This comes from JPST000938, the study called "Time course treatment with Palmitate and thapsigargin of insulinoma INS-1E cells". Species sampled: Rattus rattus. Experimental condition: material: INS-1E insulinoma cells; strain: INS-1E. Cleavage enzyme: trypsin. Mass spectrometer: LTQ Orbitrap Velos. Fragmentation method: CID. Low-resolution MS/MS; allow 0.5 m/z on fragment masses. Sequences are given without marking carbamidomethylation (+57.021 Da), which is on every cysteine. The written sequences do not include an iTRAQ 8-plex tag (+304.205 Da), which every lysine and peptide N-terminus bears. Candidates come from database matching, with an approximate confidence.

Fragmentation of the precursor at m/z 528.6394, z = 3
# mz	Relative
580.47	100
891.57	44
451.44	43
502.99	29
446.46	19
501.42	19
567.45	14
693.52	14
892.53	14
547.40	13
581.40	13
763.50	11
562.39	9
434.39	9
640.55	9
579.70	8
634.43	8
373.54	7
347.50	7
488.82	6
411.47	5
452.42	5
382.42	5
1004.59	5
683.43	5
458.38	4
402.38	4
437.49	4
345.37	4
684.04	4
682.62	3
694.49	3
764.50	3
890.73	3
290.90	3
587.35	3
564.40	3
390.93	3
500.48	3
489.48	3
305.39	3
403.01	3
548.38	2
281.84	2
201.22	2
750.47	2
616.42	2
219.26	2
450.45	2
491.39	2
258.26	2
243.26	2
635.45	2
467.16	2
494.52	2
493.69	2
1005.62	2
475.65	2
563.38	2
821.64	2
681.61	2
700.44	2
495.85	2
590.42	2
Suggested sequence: ELSEQIEK
Match confidence: 90%
Next best: none
Modified residues: only the fixed ones; Calculated mass: 1582.9028 Da; Matched intensity: 70%; Cleavages seen: 6 of 7; Precursor neutral mass: 1582.896 Da; Residues whose order the peaks leave open: E1-L2
Ion assignments:
580.47,y2
891.57,b5
451.44,y1
502.99,b6++
446.46,b5++
693.52,y3
892.53,b5 M+1
547.40,b2
581.40,y2 M+1
763.50,b4
562.39,y2-H2O
434.39,b1 or y1-NH3
634.43,b3
411.47,y4++
452.42,y1 M+1
382.42,b4++
1004.59,b6
694.49,y3 M+1
764.50,b4 M+1
548.38,b2 M+1
616.42,b3-H2O
635.45,b3 M+1
1005.62,b6 M+1
563.38,y2-H2O M+1
821.64,y4